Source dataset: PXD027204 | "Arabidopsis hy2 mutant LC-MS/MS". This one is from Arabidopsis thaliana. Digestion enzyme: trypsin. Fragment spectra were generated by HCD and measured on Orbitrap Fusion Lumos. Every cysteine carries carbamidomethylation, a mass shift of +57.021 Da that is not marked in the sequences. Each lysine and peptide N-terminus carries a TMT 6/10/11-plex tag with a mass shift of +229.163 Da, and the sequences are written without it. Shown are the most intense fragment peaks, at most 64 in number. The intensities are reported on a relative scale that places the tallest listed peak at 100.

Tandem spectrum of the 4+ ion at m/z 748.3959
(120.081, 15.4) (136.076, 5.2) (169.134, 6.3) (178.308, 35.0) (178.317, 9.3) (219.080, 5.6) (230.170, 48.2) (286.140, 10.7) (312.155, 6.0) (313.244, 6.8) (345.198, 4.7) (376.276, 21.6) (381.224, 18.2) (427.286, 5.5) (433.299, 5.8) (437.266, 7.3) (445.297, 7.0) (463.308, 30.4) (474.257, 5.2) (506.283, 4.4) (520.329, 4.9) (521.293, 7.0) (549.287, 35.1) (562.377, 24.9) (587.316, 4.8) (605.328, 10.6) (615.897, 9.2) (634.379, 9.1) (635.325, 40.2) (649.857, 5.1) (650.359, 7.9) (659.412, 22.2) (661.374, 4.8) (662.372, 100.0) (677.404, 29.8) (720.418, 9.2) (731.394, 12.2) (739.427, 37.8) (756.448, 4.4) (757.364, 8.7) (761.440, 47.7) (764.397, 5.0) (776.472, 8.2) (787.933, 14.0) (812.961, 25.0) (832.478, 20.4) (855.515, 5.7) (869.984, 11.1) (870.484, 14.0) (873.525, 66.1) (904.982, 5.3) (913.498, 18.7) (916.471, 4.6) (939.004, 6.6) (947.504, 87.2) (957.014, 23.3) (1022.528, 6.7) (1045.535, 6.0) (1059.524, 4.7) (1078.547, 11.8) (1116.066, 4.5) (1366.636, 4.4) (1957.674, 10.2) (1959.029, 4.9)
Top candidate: N(+0.98)GFLVADMSSNFCSKPVDVSK
Confidence in the match: secure, 99%
Lower-ranked matches: n/a
Chemical formula: C123[13C]12H215N28[15N]3O40S2
Calculated mass: 2989.5498 Da
Intensity explained: 76%
Cleavages seen: 19 of 20
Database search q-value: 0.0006
What each peak is: {"imm(F)": 120.081, "int(MS)": 219.080, "whole tag": 230.170, "int(VAD)": 286.140, "int(PVD)": 312.155, "b1": 345.198, "y1": 376.276, "y6²⁺": 437.266, "y2-H2O": 445.297, "y2": 463.308, "a3": 521.293, "b3": 549.287, "y3": 562.377, "int(CSK-H2O)": 587.316, "int(CSK)": 605.328, "y7²⁺": 615.897, "a4": 634.379, "y8²⁺": 659.412, "b4": 662.372, "y4": 677.404, "y9²⁺": 739.427, "b5": 761.440, "y5": 776.472, "y10²⁺": 812.961, "b6": 832.478, "y6-H2O": 855.515, "y11²⁺": 869.984, "y11²⁺ isotope": 870.484, "y6": 873.525, "y12-NH3²⁺": 904.982, "y12²⁺": 913.498, "b7": 947.504, "y13²⁺": 957.014, "y14²⁺": 1022.528, "b15²⁺": 1059.524, "b8": 1078.547}